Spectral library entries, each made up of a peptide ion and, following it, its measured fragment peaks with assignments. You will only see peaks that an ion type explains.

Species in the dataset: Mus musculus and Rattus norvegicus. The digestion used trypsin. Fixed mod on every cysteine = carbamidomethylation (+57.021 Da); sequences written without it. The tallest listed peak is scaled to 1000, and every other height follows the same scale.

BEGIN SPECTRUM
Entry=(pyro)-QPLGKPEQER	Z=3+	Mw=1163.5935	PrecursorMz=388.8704
n            mass         int          Annotation
---------------------------------------------------
1            102.055      31           imm. E
2            112.087      50           imm. R-NH3
3            158.091      37           y1-NH3
4            175.119      290          y1
5            181.097      237          a2
6            186.123      308          internal GK
7            199.107      100          internal PE-CO
8            209.091      169          b2
9            227.102      83           internal PE
10           304.161      87           y2
11           320.654      77           y5-H2O 2+
12           321.149      41           y5-NH3 2+
13           329.660      607          y5 2+
14           351.860      31           y9 3+
15           382.868      80           precursor-H2O 3+
16           393.710      42           y6 2+
17           414.206      44           y3-H2O
18           415.192      79           y3-NH3
19           422.217      105          y7 2+
20           432.218      370          y3
21           478.760      92           y8 2+
22           489.277      34           b5-H2O
23           543.252      103          y4-H2O
24           561.261      396          y4
25           641.288      59           y5-NH3
26           658.313      1000         y5
27           843.428      50           y7
END SPECTRUM
Confidence in the match: almost certain

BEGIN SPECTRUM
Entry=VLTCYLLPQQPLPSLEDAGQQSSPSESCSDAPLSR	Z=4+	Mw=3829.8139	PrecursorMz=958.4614
n            mass         int          Annotation
---------------------------------------------------
1            101.071      181          imm. Q
2            167.081      99           internal PS-H2O
3            175.119      131          y1
4            183.149      280          internal LP-CO
5            185.091      116          internal PS
6            185.164      127          a2
7            211.143      126          internal LP
8            213.159      128          b2
9            226.118      393          internal PQ
10           257.123      114          internal QQ
11           262.151      163          y2
12           314.135      86           internal PSE
13           339.203      116          internal LPQ
14           354.176      987          internal PQQ
15           427.219      177          internal PSLE
16           437.184      133          internal CYL
17           467.260      137          internal LPQQ
18           472.287      875          y4
19           538.231      176          internal LTCY
20           542.240      213          internal PSLED
21           543.324      671          y5
22           564.313      478          internal PQQPL
23           609.311      83           a5
24           613.283      118          internal PSLEDA
25           637.305      146          b5
26           653.289      622          y12 2+
27           658.354      162          y6
28           696.805      107          y13 2+
29           722.392      79           a6
30           732.372      229          b6-H2O
31           745.381      313          y7
32           750.383      501          b6
33           835.477      100          a7
34           863.467      595          b7
35           905.412      224          y8
36           992.443      452          y9
37           1088.576     77           b9
38           1121.490     133          y10
39           1203.036     255          y23 2+
40           1208.515     142          y11
41           1216.635     210          b10
42           1287.558     78           y12-H2O
43           1305.572     1000         y12
44           1392.604     248          y13
45           1479.633     219          y14
END SPECTRUM
Confidence in the match: almost certain

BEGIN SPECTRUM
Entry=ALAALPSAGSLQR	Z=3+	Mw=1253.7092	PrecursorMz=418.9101
n            mass         int          Annotation
---------------------------------------------------
1            101.071      39           imm. Q
2            115.086      69           internal AA-CO
3            143.081      91           internal AA
4            157.096      76           internal PS-CO
5            157.133      1000         a2
6            158.092      39           y1-NH3
7            167.081      72           internal PS-H2O
8            175.119      280          y1
9            185.091      91           internal PS
10           185.128      386          b2
11           211.144      102          internal LP
12           256.165      363          b3
13           282.180      64           internal ALP
14           286.151      67           y2-NH3
15           299.206      64           a4
16           303.178      161          y2
17           327.202      348          b4
18           369.250      61           internal LAAL
19           399.219      56           y8-H2O 2+
20           399.710      42           y8-NH3 2+
21           408.221      269          y8 2+
22           412.291      66           a5
23           416.261      130          y3
24           440.288      159          b5
25           503.290      178          y4
26           560.313      632          y5
27           631.349      376          y6
28           700.368      105          y7-H2O
29           718.382      393          y7
30           797.423      216          y8-H2O
31           815.436      410          y8
END SPECTRUM
Confidence in the match: almost certain

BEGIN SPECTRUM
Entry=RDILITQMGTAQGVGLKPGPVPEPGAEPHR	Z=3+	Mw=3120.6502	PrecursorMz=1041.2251
n            mass         int          Annotation
---------------------------------------------------
1            175.118      144          y1
2            242.185      62           internal LK
3            272.135      56           b2
4            299.206      81           internal GLK
5            327.202      39           internal GVGL
6            351.202      88           internal PGPV
7            409.229      194          y3
8            498.304      83           b4
9            611.385      211          b5
10           670.338      237          y13 2+
11           693.360      99           b13 2+
12           693.861      136          b13 2+ isotope
13           712.433      51           b6
14           734.387      157          y14 2+
15           763.381      258          y7
16           819.440      38           y16 2+
17           819.949      57           y16 2+ isotope
18           840.488      88           b7
19           971.531      99           b8
20           989.474      301          y9
21           1035.549     135          precursor-NH3 3+
22           1035.880     284          precursor-NH3 3+ isotope
23           1129.600     68           b10
24           1185.597     74           y11
25           1200.638     88           b11
26           1242.618     77           y12
27           1328.683     86           b12
28           1339.671     1000         y13
29           1357.726     111          a13
30           1385.714     48           b13
31           1467.757     41           y14
32           1468.750     44           y14 isotope
33           1474.764     68           y29-NH3 2+
34           1484.787     102          b14
35           1485.784     109          b14 isotope
36           1541.811     69           b15
37           1542.807     92           b15 isotope
38           1626.885     47           a16
39           1627.903     61           a16 isotope
40           1637.854     49           y16
41           1654.887     118          b16
42           1655.891     194          b16 isotope
END SPECTRUM
Confidence in the match: almost certain